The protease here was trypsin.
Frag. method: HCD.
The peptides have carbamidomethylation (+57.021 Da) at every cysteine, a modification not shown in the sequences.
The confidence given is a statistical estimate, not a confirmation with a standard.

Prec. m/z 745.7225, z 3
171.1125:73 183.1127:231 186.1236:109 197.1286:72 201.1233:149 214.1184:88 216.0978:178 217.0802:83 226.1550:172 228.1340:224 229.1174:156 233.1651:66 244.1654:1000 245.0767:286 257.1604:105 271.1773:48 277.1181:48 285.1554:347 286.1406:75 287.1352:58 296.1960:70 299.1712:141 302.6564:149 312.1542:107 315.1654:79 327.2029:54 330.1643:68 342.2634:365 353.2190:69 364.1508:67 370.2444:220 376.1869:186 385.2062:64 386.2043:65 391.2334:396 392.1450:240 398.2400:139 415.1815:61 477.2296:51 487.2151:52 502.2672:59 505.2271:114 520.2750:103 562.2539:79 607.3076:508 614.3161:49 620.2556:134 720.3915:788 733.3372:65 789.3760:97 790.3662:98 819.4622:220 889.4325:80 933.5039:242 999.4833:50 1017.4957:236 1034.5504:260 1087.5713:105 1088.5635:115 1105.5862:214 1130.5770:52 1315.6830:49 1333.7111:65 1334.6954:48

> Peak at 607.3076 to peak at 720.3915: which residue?
Subtraction gives 113.0839, which matches the residue mass of leucine or isoleucine (L/I) (113.0841).

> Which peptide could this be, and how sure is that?
GAVGIDEFLDIATNVLSEFPK
Estimated confidence: firm, 99%
Other contenders: none

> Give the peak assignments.
y2 = 244.1654, y3 = 391.2334, y4 = 520.2750, y5 = 607.3076, y6 = 720.3915, y7 = 819.4622, y8 = 933.5039, y9 = 1034.5504, y10 = 1105.5862, b3 = 228.1340, b4 = 285.1554, b5 = 398.2400, b8 = 789.3760, b10 = 1017.4957, b11 = 1130.5770, y2-H2O = 226.1550, y4-H2O = 502.2672, y10-H2O = 1087.5713, y10-NH3 = 1088.5635, y12-H2O = 1315.6830, b10-H2O = 999.4833, a4 = 257.1604, a5 = 370.2444, internal AV = 171.1125, internal LS-H2O = 183.1127, internal NV-CO = 186.1236, internal LS = 201.1233, internal NV = 214.1184, internal TN = 216.0978, internal SE = 217.0802, internal ID = 229.1174, internal DE = 245.0767, internal EF = 277.1181, internal GID = 286.1406, internal ATN = 287.1352, internal LSE-H2O = 312.1542, internal TNV = 315.1654, internal NVL = 327.2029, internal LSE = 330.1643, internal SEF = 364.1508, internal FLD = 376.1869, internal VGID = 385.2062, internal ATNV = 386.2043, internal DEF = 392.1450, internal GIDE = 415.1815, internal IDEF = 505.2271

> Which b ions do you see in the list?
b3, b4, b5, b8, b10 and b11.

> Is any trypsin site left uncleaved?
The peptide contains none.

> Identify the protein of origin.
Sarcoplasmic calcium binding protein (EmuJ_000184100, A0A087W0L2), residues 36 to 56.

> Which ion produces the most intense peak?
It is y2 at m/z 244.1654: the last 2 residues (PK), charge 1+.